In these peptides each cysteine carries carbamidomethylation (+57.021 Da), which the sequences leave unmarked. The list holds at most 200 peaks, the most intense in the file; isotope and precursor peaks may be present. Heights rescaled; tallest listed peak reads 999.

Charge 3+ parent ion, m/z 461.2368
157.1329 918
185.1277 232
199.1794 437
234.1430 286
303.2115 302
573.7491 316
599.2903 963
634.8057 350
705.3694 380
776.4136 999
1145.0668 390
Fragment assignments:
234.14 y2 +SK
705.37 y6
776.41 y7 +A
599.29 y12^2+
634.81 y13^2+ +A
185.13 b2 +IA
157.13 a2
Peptide call: IAGGSGYAEKDVSK (90%)
Mods: none
Error: +0.0 ppm
Matched intensity: 74%
Observed mass: 1380.689 Da
Order not shown by the fragments: G3-Y7, E9-V12, S13-K14

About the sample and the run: The sample was digested using trypsin. MS used: Q Exactive HF.